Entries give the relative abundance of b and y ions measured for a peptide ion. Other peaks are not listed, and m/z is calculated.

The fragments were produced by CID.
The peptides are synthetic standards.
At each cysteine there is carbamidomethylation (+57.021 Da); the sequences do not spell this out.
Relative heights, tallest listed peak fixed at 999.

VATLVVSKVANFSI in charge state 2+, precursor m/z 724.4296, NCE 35
m/z 219.13 intensidad 36 [y2]
m/z 272.16 intensidad 8 [b3]
m/z 366.20 intensidad 182 [y3]
m/z 385.24 intensidad 38 [b4]
m/z 389.73 intensidad 2 [y7++]
m/z 433.24 intensidad 1 [y8++]
m/z 449.29 intensidad 1 [b9++]
m/z 480.25 intensidad 340 [y4]
m/z 484.31 intensidad 118 [b5]
m/z 532.31 intensidad 5 [y10++]
m/z 541.83 intensidad 60 [b11++]
m/z 551.28 intensidad 118 [y5]
m/z 583.38 intensidad 127 [b6]
m/z 588.85 intensidad 5 [y11++]
m/z 615.37 intensidad 393 [b12++]
m/z 639.38 intensidad 12 [y12++]
m/z 650.35 intensidad 283 [y6]
m/z 658.88 intensidad 351 [b13++]
m/z 670.41 intensidad 52 [b7]
m/z 674.90 intensidad 5 [y13++]
m/z 778.45 intensidad 113 [y7]
m/z 798.51 intensidad 118 [b8]
m/z 865.48 intensidad 190 [y8]
m/z 897.58 intensidad 257 [b9]
m/z 964.55 intensidad 220 [y9]
m/z 968.61 intensidad 999 [b10]
m/z 1063.61 intensidad 65 [y10]
m/z 1082.66 intensidad 483 [b11]
m/z 1176.70 intensidad 8 [y11]
m/z 1229.73 intensidad 162 [b12]
m/z 1277.75 intensidad 5 [y12]
m/z 1316.76 intensidad 5 [b13]
m/z 1348.78 intensidad 1 [y13]

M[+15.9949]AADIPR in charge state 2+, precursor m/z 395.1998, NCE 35
m/z 175.12 intensidad 48 [y1]
m/z 219.08 intensidad 568 [b2]
m/z 272.17 intensidad 706 [y2]
m/z 286.16 intensidad 25 [y5++]
m/z 290.12 intensidad 306 [b3]
m/z 321.68 intensidad 9 [y6++]
m/z 385.26 intensidad 387 [y3]
m/z 405.14 intensidad 180 [b4]
m/z 500.28 intensidad 756 [y4]
m/z 518.23 intensidad 155 [b5]
m/z 571.32 intensidad 999 [y5]
m/z 615.28 intensidad 17 [b6]
m/z 642.36 intensidad 124 [y6]

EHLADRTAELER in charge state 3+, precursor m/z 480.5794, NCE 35
m/z 152.58 intensidad 1 [y2++]
m/z 175.12 intensidad 49 [y1]
m/z 190.60 intensidad 1 [b3++]
m/z 209.13 intensidad 7 [y3++]
m/z 226.12 intensidad 10 [b4++]
m/z 267.11 intensidad 78 [b2]
m/z 273.65 intensidad 7 [y4++]
m/z 304.16 intensidad 23 [y2]
m/z 309.17 intensidad 4 [y5++]
m/z 359.69 intensidad 6 [y6++]
m/z 361.68 intensidad 13 [b6++]
m/z 380.19 intensidad 64 [b3]
m/z 412.21 intensidad 8 [b7++]
m/z 417.25 intensidad 93 [y3]
m/z 437.74 intensidad 415 [y7++]
m/z 447.73 intensidad 8 [b8++]
m/z 451.23 intensidad 14 [b4]
m/z 495.25 intensidad 251 [y8++]
m/z 512.25 intensidad 10 [b9++]
m/z 530.77 intensidad 977 [y9++]
m/z 546.29 intensidad 143 [y4]
m/z 566.26 intensidad 14 [b5]
m/z 568.79 intensidad 14 [b10++]
m/z 587.31 intensidad 999 [y10++]
m/z 617.33 intensidad 54 [y5]
m/z 633.31 intensidad 24 [b11++]
m/z 655.84 intensidad 19 [y11++]
m/z 718.37 intensidad 36 [y6]
m/z 722.36 intensidad 2 [b6]
m/z 823.41 intensidad 1 [b7]
m/z 874.47 intensidad 1 [y7]
m/z 894.44 intensidad 1 [b8]
m/z 989.50 intensidad 1 [y8]
m/z 1023.49 intensidad 1 [b9]
m/z 1136.57 intensidad 1 [b10]

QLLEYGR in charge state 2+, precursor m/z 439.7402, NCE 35
m/z 175.12 intensidad 18 [y1]
m/z 232.14 intensidad 308 [y2]
m/z 242.15 intensidad 127 [b2]
m/z 262.63 intensidad 7 [y4++]
m/z 319.17 intensidad 240 [y5++]
m/z 355.23 intensidad 52 [b3]
m/z 375.71 intensidad 9 [y6++]
m/z 395.20 intensidad 999 [y3]
m/z 484.28 intensidad 28 [b4]
m/z 524.25 intensidad 474 [y4]
m/z 637.33 intensidad 357 [y5]
m/z 647.34 intensidad 8 [b5]
m/z 704.36 intensidad 14 [b6]
m/z 750.41 intensidad 11 [y6]

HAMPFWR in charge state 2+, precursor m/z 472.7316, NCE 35
m/z 175.12 intensidad 40 [y1]
m/z 209.10 intensidad 542 [b2]
m/z 219.10 intensidad 18 [b4++]
m/z 303.16 intensidad 12 [y4++]
m/z 340.14 intensidad 171 [b3]
m/z 361.20 intensidad 10 [y2]
m/z 385.68 intensidad 2 [b6++]
m/z 404.20 intensidad 2 [y6++]
m/z 437.20 intensidad 5 [b4]
m/z 508.27 intensidad 11 [y3]
m/z 584.26 intensidad 28 [b5]
m/z 605.32 intensidad 789 [y4]
m/z 736.36 intensidad 999 [y5]
m/z 770.34 intensidad 49 [b6]
m/z 807.40 intensidad 420 [y6]

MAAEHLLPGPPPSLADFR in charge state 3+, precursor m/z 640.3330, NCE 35
m/z 203.08 intensidad 2 [b2]
m/z 219.11 intensidad 1 [y3++]
m/z 274.12 intensidad 1 [b3]
m/z 311.17 intensidad 2 [y5++]
m/z 322.19 intensidad 70 [y2]
m/z 327.16 intensidad 1 [b6++]
m/z 354.69 intensidad 1 [y6++]
m/z 383.70 intensidad 7 [b7++]
m/z 403.16 intensidad 2 [b4]
m/z 403.21 intensidad 2 [y7++]
m/z 432.23 intensidad 10 [b8++]
m/z 437.21 intensidad 5 [y3]
m/z 451.74 intensidad 64 [y8++]
m/z 460.74 intensidad 31 [b9++]
m/z 500.27 intensidad 166 [y9++]
m/z 508.25 intensidad 16 [y4]
m/z 509.26 intensidad 135 [b10++]
m/z 528.78 intensidad 14 [y10++]
m/z 540.22 intensidad 5 [b5]
m/z 557.79 intensidad 77 [b11++]
m/z 577.30 intensidad 999 [y11++]
m/z 606.32 intensidad 8 [b12++]
m/z 621.34 intensidad 27 [y5]
m/z 633.85 intensidad 16 [y12++]
m/z 649.83 intensidad 4 [b13++]
m/z 653.31 intensidad 20 [b6]
m/z 690.39 intensidad 3 [y13++]
m/z 708.37 intensidad 9 [y6]
m/z 741.89 intensidad 8 [b15++]
m/z 758.92 intensidad 6 [y14++]
m/z 766.39 intensidad 478 [b7]
m/z 805.42 intensidad 97 [y7]
m/z 858.96 intensidad 22 [y16++]
m/z 863.44 intensidad 6 [b8]
m/z 872.94 intensidad 2 [b17++]
m/z 894.48 intensidad 23 [y17++]
m/z 902.47 intensidad 172 [y8]
m/z 920.47 intensidad 161 [b9]
m/z 999.53 intensidad 18 [y9]
m/z 1017.52 intensidad 23 [b10]
m/z 1056.55 intensidad 10 [y10]
m/z 1114.57 intensidad 1 [b11]
m/z 1153.60 intensidad 6 [y11]
m/z 1266.68 intensidad 1 [y12]

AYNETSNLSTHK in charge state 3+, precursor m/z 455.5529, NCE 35
m/z 147.11 intensidad 2 [y1]
m/z 193.11 intensidad 1 [y3++]
m/z 235.11 intensidad 78 [b2]
m/z 284.17 intensidad 2 [y2]
m/z 293.17 intensidad 3 [y5++]
m/z 349.15 intensidad 8 [b3]
m/z 350.19 intensidad 5 [y6++]
m/z 385.22 intensidad 4 [y3]
m/z 393.71 intensidad 10 [y7++]
m/z 444.23 intensidad 66 [y8++]
m/z 472.25 intensidad 15 [y4]
m/z 478.19 intensidad 6 [b4]
m/z 508.75 intensidad 69 [y9++]
m/z 565.78 intensidad 999 [y10++]
m/z 579.24 intensidad 1 [b5]
m/z 585.34 intensidad 4 [y5]
m/z 609.77 intensidad 4 [b11++]
m/z 647.31 intensidad 45 [y11++]
m/z 666.27 intensidad 1 [b6]
m/z 699.38 intensidad 4 [y6]
m/z 780.32 intensidad 3 [b7]
m/z 786.41 intensidad 3 [y7]
m/z 887.46 intensidad 9 [y8]
m/z 893.40 intensidad 1 [b8]
m/z 1016.50 intensidad 1 [y9]

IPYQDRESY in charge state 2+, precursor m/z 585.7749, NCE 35
m/z 182.08 intensidad 16 [y1]
m/z 211.14 intensidad 21 [b2]
m/z 269.11 intensidad 15 [y2]
m/z 335.15 intensidad 1 [y5++]
m/z 374.21 intensidad 14 [b3]
m/z 387.20 intensidad 1 [b6++]
m/z 398.16 intensidad 1 [y3]
m/z 399.17 intensidad 3 [y6++]
m/z 451.72 intensidad 14 [b7++]
m/z 480.71 intensidad 76 [y7++]
m/z 495.24 intensidad 68 [b8++]
m/z 502.27 intensidad 10 [b4]
m/z 529.23 intensidad 999 [y8++]
m/z 554.26 intensidad 36 [y4]
m/z 617.29 intensidad 22 [b5]
m/z 669.28 intensidad 74 [y5]
m/z 773.39 intensidad 7 [b6]
m/z 797.34 intensidad 102 [y6]
m/z 902.44 intensidad 12 [b7]
m/z 960.41 intensidad 151 [y7]
m/z 989.47 intensidad 15 [b8]
m/z 1057.46 intensidad 89 [y8]

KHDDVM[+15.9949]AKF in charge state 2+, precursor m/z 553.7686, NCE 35
m/z 166.09 intensidad 3 [y1]
m/z 266.16 intensidad 41 [b2]
m/z 294.18 intensidad 10 [y2]
m/z 298.15 intensidad 2 [b5++]
m/z 306.16 intensidad 2 [y5++]
m/z 363.68 intensidad 5 [y6++]
m/z 381.19 intensidad 40 [b3]
m/z 407.18 intensidad 40 [b7++]
m/z 471.23 intensidad 333 [b8++]
m/z 489.72 intensidad 999 [y8++]
m/z 496.22 intensidad 102 [b4]
m/z 595.28 intensidad 11 [b5]
m/z 611.32 intensidad 65 [y5]
m/z 726.35 intensidad 46 [y6]
m/z 742.32 intensidad 41 [b6]
m/z 813.36 intensidad 113 [b7]
m/z 841.38 intensidad 101 [y7]
m/z 941.45 intensidad 6 [b8]
m/z 978.43 intensidad 157 [y8]

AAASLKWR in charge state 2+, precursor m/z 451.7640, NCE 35
m/z 143.08 intensidad 78 [b2]
m/z 175.12 intensidad 65 [y1]
m/z 214.12 intensidad 68 [b3]
m/z 301.15 intensidad 82 [b4]
m/z 345.21 intensidad 380 [y5++]
m/z 361.20 intensidad 312 [y2]
m/z 364.71 intensidad 10 [b7++]
m/z 380.73 intensidad 999 [y6++]
m/z 414.23 intensidad 82 [b5]
m/z 416.25 intensidad 413 [y7++]
m/z 489.29 intensidad 442 [y3]
m/z 542.33 intensidad 15 [b6]
m/z 602.38 intensidad 272 [y4]
m/z 689.41 intensidad 428 [y5]
m/z 728.41 intensidad 41 [b7]
m/z 760.45 intensidad 248 [y6]
m/z 831.48 intensidad 6 [y7]

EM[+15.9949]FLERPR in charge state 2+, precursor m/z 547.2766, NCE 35
m/z 175.12 intensidad 98 [y1]
m/z 272.17 intensidad 405 [y2]
m/z 277.09 intensidad 65 [b2]
m/z 279.16 intensidad 6 [y4++]
m/z 335.70 intensidad 33 [y5++]
m/z 409.24 intensidad 219 [y6++]
m/z 424.15 intensidad 77 [b3]
m/z 428.27 intensidad 999 [y3]
m/z 460.22 intensidad 19 [b7++]
m/z 482.76 intensidad 761 [y7++]
m/z 557.32 intensidad 93 [y4]
m/z 666.28 intensidad 193 [b5]
m/z 670.40 intensidad 88 [y5]
m/z 817.47 intensidad 106 [y6]
m/z 822.38 intensidad 197 [b6]
m/z 919.43 intensidad 79 [b7]
m/z 964.50 intensidad 2 [y7]

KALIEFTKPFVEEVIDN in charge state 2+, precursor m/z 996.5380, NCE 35
m/z 313.22 intensidad 9 [b3]
m/z 361.17 intensidad 15 [y3]
m/z 426.31 intensidad 58 [b4]
m/z 460.24 intensidad 17 [y4]
m/z 466.28 intensidad 1 [b8++]
m/z 555.35 intensidad 80 [b5]
m/z 588.34 intensidad 5 [b10++]
m/z 589.28 intensidad 22 [y5]
m/z 595.31 intensidad 4 [y10++]
m/z 637.88 intensidad 13 [b11++]
m/z 645.83 intensidad 4 [y11++]
m/z 702.40 intensidad 160 [b12++]
m/z 702.42 intensidad 160 [b6]
m/z 718.33 intensidad 20 [y6]
m/z 719.37 intensidad 8 [y12++]
m/z 766.92 intensidad 119 [b13++]
m/z 783.89 intensidad 8 [y13++]
m/z 803.47 intensidad 194 [b7]
m/z 816.46 intensidad 519 [b14++]
m/z 840.43 intensidad 2 [y14++]
m/z 873.00 intensidad 296 [b15++]
m/z 896.97 intensidad 7 [y15++]
m/z 930.51 intensidad 999 [b16++]
m/z 931.56 intensidad 497 [b8]
m/z 932.49 intensidad 119 [y16++]
m/z 964.46 intensidad 21 [y8]
m/z 1028.61 intensidad 12 [b9]
m/z 1061.52 intensidad 178 [y9]
m/z 1175.68 intensidad 55 [b10]
m/z 1189.61 intensidad 65 [y10]
m/z 1274.75 intensidad 160 [b11]
m/z 1290.66 intensidad 48 [y11]
m/z 1403.79 intensidad 86 [b12]
m/z 1437.73 intensidad 55 [y12]
m/z 1532.84 intensidad 57 [b13]
m/z 1566.77 intensidad 38 [y13]
m/z 1631.90 intensidad 66 [b14]
m/z 1679.85 intensidad 13 [y14]
m/z 1744.99 intensidad 8 [b15]
m/z 1792.94 intensidad 8 [y15]
m/z 1860.02 intensidad 1 [b16]
m/z 1863.97 intensidad 6 [y16]

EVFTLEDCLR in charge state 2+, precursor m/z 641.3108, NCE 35
m/z 229.12 intensidad 77 [b2]
m/z 288.20 intensidad 36 [y2]
m/z 376.19 intensidad 51 [b3]
m/z 403.20 intensidad 7 [y6++]
m/z 448.23 intensidad 97 [y3]
m/z 453.72 intensidad 49 [y7++]
m/z 477.23 intensidad 59 [b4]
m/z 527.26 intensidad 443 [y8++]
m/z 563.26 intensidad 481 [y4]
m/z 576.79 intensidad 5 [y9++]
m/z 590.32 intensidad 142 [b5]
m/z 692.30 intensidad 999 [y5]
m/z 719.36 intensidad 104 [b6]
m/z 805.39 intensidad 439 [y6]
m/z 834.39 intensidad 35 [b7]
m/z 906.43 intensidad 381 [y7]
m/z 994.42 intensidad 19 [b8]
m/z 1053.50 intensidad 318 [y8]
m/z 1107.50 intensidad 60 [b9]

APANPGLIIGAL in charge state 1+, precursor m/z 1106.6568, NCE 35
m/z 354.18 intensidad 43 [b4]
m/z 373.24 intensidad 6 [y4]
m/z 451.23 intensidad 11 [b5]
m/z 486.33 intensidad 15 [y5]
m/z 508.25 intensidad 20 [b6]
m/z 599.41 intensidad 6 [y6]
m/z 621.34 intensidad 222 [b7]
m/z 656.43 intensidad 4 [y7]
m/z 734.42 intensidad 639 [b8]
m/z 753.49 intensidad 917 [y8]
m/z 847.50 intensidad 728 [b9]
m/z 867.53 intensidad 94 [y9]
m/z 904.53 intensidad 341 [b10]
m/z 938.57 intensidad 18 [y10]
m/z 975.56 intensidad 999 [b11]
m/z 1035.62 intensidad 34 [y11]